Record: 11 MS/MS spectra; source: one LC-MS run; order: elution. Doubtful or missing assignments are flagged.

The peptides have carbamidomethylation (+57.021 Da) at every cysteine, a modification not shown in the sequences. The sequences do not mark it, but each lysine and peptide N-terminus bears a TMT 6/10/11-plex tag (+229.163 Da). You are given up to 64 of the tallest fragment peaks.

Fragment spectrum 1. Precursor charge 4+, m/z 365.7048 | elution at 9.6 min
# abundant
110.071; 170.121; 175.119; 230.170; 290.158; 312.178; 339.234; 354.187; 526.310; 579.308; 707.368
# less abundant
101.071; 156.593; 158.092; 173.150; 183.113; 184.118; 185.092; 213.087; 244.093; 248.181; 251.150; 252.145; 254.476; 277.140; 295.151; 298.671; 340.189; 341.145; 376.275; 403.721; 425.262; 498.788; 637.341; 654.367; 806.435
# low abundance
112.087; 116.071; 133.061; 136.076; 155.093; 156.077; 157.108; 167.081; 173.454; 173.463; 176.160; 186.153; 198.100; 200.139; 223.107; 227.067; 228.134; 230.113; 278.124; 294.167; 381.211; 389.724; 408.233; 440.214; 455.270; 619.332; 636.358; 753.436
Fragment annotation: whole tag = 230.170; y1 = 175.119; b4(2+) = 354.187; y2 = 312.178; imm(H) = 110.071; b3 = 579.308; b3(2+) = 290.158; y4 = 526.310; a1 = 339.234; b4 = 707.368; y3 = 425.262; int PDQ = 341.145; imm(Q) = 101.071; int PD = 213.087; y5-17 = 637.341; y2-17 = 295.151; b1(2+) = 184.118; y2(2+) = 156.593; y5 = 654.367; int PD-28 = 185.092; y1-17 = 158.092; int DQ = 244.093; b5 = 806.435; b5(2+) = 403.721; int LH = 251.150; int QT = 230.113; int PDQV = 440.214; y2-18 = 294.167; y6 = 753.436; imm(R-17) = 112.087; y5-18 = 636.358; y1-18 = 157.108; int QV = 228.134; y3-17 = 408.233; int QV-28 = 200.139
Peptide call: HPDQVQTLHR, 0.99

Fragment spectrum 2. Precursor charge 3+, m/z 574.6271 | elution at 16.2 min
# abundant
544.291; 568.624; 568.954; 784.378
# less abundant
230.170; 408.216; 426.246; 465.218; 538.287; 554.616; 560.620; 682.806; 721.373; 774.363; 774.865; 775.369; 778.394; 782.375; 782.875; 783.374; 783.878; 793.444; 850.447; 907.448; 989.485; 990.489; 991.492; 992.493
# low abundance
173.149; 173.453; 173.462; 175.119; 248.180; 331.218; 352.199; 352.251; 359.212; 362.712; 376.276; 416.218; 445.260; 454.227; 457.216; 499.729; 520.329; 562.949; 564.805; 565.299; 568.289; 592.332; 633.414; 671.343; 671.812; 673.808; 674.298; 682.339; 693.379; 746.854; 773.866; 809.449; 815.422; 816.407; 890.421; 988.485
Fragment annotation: prec-17(3+) = 568.954; prec-18(3+) = 568.624; whole tag = 230.170; b5(2+) = 465.218; y5 = 793.444; y1 = 376.276; y9(2+) = 682.339; y4 = 633.414; a1 = 331.218; y3 = 520.329; b9(2+) = 673.808; a2 = 445.260; y6-17(2+) = 457.216; b1 = 359.212
Peptide call: ENRYDCLGSK and a sodium ion in place of a proton (+21.982 Da), position not fixed by the fragments, 0.35

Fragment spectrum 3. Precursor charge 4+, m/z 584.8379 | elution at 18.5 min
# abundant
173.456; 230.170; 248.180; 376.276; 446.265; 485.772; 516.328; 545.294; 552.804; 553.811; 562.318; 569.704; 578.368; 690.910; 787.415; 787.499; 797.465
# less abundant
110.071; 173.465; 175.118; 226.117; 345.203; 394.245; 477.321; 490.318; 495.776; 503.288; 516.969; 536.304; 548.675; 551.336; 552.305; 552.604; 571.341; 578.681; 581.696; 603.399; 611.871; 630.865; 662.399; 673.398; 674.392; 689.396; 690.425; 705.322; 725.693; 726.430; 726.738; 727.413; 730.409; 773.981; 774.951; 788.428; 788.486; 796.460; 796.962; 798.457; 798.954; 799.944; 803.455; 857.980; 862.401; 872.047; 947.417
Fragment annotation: b4 = 562.318; whole tag = 230.170; y9(2+) = 690.910; y1 = 376.276; b7 = 787.415; y3 = 578.368; b6 = 730.409; y10(2+) = 726.430; y11(2+) = 774.951; y11(3+) = 516.969; y7(2+) = 611.871; y12(2+) = 803.455; int GAP = 226.117; y4-18 = 689.396; y8(2+) = 662.399; y2 = 477.321; y4-18(2+) = 345.203
Peptide call: FGGAPAGPAGTGKTETTK picked at isotope +1, 0.99

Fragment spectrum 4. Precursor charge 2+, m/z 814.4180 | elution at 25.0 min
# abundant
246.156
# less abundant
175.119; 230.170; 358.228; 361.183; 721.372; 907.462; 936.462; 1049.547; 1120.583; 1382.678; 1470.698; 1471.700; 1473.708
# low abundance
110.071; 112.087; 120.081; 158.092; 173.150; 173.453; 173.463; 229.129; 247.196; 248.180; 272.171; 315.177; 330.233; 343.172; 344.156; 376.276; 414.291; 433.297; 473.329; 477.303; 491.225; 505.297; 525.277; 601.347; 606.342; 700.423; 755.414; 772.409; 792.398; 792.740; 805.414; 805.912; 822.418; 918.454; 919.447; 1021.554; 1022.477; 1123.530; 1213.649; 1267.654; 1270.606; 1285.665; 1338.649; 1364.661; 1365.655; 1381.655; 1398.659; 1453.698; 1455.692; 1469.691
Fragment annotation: y2 = 246.156; b10 = 1382.678; b4 = 721.372; b6 = 936.462; whole tag = 230.170; b1 = 358.228; b8 = 1120.583; y8 = 907.462; b7 = 1049.547; y1 = 175.119; y3 = 361.183; y11 = 1270.606; b2 = 505.297; a1 = 330.233; b5 = 822.418; b9 = 1267.654; prec-18(2+) iso1 = 805.912; y2-17 = 229.129; b10-17 = 1365.655; b3 = 606.342; y3-17 = 344.156; a7 = 1021.554; prec-18(2+) = 805.414; y3-18 = 343.172; y1-17 = 158.092; imm(F) = 120.081; y10 = 1123.530; y4-17 = 491.225; a2 = 477.303; b10-18 = 1364.661; b6-18 = 918.454; imm(R-17) = 112.087
Peptide call: QFTDTNLAFN[Deamidated]AR, 0.99

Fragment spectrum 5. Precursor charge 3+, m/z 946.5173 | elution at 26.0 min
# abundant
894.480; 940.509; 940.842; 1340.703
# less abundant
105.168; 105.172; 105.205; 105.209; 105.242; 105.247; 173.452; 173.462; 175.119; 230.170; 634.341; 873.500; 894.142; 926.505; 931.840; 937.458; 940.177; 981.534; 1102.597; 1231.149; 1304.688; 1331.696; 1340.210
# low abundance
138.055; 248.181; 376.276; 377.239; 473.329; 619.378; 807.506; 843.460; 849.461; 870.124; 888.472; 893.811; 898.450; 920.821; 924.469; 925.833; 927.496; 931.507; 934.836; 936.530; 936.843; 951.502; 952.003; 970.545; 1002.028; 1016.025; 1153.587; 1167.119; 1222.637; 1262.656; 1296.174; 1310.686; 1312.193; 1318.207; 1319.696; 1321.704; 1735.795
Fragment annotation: prec-17(3+) = 940.842; prec-18(3+) = 940.509; whole tag = 230.170; y1 = 175.119; y14(2+) = 1102.597; y12(2+) = 981.534; b3 = 634.341; y16(2+) = 1231.149; y4 = 807.506; b12(2+) iso1 = 952.003; b13(2+) = 1016.025; b1 = 377.239; y16-17(2+) = 1222.637; b10(2+) = 843.460; b12(2+) = 951.502; b15(2+) = 1153.587; y15(2+) = 1167.119
Peptide call: FQELESETLKSEEFQKR with a sodium ion in place of a proton (+21.982 Da) (unlocalised), 0.90

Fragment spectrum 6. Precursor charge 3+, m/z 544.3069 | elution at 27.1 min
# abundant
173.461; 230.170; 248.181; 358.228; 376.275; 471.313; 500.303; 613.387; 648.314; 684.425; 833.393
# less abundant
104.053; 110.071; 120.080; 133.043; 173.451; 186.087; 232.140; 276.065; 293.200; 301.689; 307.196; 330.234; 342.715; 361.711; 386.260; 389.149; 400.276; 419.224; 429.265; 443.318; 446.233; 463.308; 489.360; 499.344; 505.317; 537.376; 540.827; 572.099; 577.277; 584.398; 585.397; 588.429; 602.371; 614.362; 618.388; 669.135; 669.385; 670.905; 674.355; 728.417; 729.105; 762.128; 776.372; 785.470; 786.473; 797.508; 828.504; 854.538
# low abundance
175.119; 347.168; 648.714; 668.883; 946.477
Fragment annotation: b5 = 684.425; b3 = 500.303; b4 = 613.387; y8 = 833.393; whole tag = 230.170; y6 = 648.314; y2 = 232.140; y5 = 577.277; b6 = 797.508; b7 = 854.538; y4 = 446.233; y7 = 776.372; b2 = 429.265; imm(M) = 104.053; y9 = 946.477; y3 = 347.168; y1 = 175.119
Peptide call: AQAIAIGQAMVDGR picked at isotope +1, 0.98

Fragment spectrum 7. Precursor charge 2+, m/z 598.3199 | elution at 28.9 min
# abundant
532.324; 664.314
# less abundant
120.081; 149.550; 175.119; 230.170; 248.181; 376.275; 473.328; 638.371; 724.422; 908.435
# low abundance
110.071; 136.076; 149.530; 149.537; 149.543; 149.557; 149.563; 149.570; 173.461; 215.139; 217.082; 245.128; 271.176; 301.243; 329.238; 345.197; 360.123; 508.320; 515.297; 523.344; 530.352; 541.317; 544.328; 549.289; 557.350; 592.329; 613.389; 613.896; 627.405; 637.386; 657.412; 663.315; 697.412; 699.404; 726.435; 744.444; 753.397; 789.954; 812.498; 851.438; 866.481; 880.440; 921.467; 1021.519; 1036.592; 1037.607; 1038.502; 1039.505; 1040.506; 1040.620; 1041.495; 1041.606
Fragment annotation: b4 = 664.314; y4 = 532.324; whole tag = 230.170; y1 = 175.119; imm(F) = 120.081; b6 = 908.435; y4-17 = 515.297; b1 = 345.197; y7 = 851.438; y2-17 = 271.176; b3 = 549.289; a6 = 880.440; int PF = 245.128; b7 = 1021.519
Peptide call: N[Deamidated]GFDPFLR, 0.95

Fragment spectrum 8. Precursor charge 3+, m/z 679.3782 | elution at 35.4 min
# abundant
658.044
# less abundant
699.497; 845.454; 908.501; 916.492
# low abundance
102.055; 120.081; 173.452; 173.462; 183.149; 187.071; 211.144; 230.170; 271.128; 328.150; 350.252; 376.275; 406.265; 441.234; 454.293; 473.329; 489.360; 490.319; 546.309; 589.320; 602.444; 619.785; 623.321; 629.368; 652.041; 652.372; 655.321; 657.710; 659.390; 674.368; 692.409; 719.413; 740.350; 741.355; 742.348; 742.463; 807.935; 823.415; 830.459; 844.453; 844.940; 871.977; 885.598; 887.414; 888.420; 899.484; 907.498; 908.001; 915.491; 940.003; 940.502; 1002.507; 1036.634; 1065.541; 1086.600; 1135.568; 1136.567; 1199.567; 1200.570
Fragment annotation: prec-64(3+) = 658.044; y4 = 699.497; y2 = 489.360; y1 = 376.275; whole tag = 230.170; b5 = 887.414; imm(F) = 120.081; y4(2+) = 350.252; y12(2+) = 830.459; y10(2+) = 692.409; y3 = 602.444; imm(E) = 102.055; b5-64 = 823.415; b4 = 740.350; y6 = 885.598; b3-64 = 589.320
Peptide call: M[Oxidation]FESFIESVPLLK with a sodium ion in place of a proton (+21.982 Da) (unlocalised), 0.90

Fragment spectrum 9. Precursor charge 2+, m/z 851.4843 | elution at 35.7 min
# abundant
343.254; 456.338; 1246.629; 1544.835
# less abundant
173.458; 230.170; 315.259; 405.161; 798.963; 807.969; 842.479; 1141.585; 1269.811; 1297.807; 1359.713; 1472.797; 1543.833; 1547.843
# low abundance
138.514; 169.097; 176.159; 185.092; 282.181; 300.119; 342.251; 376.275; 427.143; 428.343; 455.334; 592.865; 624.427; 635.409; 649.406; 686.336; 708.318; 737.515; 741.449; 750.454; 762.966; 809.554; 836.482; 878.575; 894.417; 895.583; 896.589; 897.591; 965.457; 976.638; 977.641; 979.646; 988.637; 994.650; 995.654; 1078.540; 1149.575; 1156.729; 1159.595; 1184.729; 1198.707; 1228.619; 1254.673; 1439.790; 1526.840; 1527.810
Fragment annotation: none
Peptide call: unknown

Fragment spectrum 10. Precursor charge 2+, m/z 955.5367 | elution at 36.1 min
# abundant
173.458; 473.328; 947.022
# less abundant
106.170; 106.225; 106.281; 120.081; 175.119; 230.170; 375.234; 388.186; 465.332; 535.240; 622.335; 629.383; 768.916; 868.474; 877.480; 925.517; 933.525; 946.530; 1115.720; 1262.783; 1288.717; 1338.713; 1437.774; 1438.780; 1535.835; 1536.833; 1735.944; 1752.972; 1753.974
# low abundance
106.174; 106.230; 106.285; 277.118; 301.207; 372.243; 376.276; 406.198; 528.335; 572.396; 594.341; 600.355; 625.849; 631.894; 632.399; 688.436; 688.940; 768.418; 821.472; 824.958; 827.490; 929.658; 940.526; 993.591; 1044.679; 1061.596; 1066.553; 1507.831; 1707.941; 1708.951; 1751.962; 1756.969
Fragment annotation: prec-17(2+) = 947.022; whole tag = 230.170; y1 = 175.119; y3 = 375.234; b12 iso1 = 1536.833; b12 = 1535.835; b14 = 1735.944; imm(F) = 120.081; y11 = 1288.717; b4 = 622.335; a14 iso1 = 1708.951; y9 = 1061.596; b2 = 372.243; b1 = 301.207; a14 = 1707.941; a4 = 594.341; a12 = 1507.831
Peptide call: AAVENLPTFLVELSR + a sodium ion in place of a proton (+21.982 Da) (site open), 0.60

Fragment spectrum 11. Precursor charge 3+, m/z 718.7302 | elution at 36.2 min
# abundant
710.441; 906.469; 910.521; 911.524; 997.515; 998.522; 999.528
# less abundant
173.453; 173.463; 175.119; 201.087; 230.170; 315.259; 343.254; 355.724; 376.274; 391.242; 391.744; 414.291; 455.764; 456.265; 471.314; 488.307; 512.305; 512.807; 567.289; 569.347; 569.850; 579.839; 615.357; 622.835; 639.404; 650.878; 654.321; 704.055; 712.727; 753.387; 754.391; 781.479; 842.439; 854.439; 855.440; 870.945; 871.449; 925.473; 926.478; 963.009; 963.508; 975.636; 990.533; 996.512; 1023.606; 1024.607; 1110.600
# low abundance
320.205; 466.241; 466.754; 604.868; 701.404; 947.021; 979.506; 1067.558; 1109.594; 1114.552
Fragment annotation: none
Peptide call: no reliable match

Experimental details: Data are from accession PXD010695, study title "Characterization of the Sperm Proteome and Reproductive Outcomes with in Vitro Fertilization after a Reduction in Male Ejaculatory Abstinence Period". Species: Homo sapiens. Conditions of this sample: material: sperm from semen; clinical group: normal. The protease here was trypsin. Spectra were recorded on Orbitrap Fusion using HCD fragmentation.